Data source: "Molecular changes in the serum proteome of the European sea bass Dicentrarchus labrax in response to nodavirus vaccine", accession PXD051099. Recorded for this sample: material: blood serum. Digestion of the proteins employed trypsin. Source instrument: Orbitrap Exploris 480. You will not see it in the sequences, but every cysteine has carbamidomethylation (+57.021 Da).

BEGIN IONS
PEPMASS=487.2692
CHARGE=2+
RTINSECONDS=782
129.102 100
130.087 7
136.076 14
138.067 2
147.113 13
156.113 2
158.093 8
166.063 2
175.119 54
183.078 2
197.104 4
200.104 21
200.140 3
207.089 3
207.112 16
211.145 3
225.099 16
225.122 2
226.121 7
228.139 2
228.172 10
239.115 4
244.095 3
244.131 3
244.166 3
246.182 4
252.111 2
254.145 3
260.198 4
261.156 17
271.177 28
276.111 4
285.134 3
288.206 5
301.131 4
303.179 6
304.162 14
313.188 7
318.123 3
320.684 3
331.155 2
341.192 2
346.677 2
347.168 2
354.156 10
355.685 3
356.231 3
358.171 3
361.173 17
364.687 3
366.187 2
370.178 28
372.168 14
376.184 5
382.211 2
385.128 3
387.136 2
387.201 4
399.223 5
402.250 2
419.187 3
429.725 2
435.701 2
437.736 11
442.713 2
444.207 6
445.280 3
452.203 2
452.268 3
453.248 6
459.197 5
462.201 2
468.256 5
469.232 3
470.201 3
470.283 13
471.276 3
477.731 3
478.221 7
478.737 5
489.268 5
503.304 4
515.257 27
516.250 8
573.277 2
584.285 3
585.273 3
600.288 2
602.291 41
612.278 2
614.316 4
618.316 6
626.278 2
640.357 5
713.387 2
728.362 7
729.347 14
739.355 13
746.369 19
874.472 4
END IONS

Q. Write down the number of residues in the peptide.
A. Residue count: 8.

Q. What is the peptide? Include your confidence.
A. VKQELDNK
Assignment confidence: almost certain
Alternatives: -

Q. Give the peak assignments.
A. 147.113 = y1+ | 261.156 = y2+ | 376.184 = y3+ | 489.268 = y4+ | 618.316 = y5+ | 746.369 = y6+ | 874.472 = y7+ | 437.736 = y7++ | 228.172 = b2+ | 356.231 = b3+ | 713.387 = b6+ | 129.102 = y1-H2O+ | 130.087 = y1-NH3+ | 244.131 = y2-NH3+ | 358.171 = y3-H2O+ | 728.362 = y6-H2O+ | 729.347 = y6-NH3+ | 364.687 = y6-H2O++ | 211.145 = b2-NH3+
Likely co-fragmented peptide: AYHSPNER, charge 2, m/z 487.23; its peaks: 175.119 = y1+ | 304.162 = y2+ | 372.168 = b3+ | 459.197 = b4+ | 515.257 = y4+ | 602.291 = y5+ | 739.355 = y6+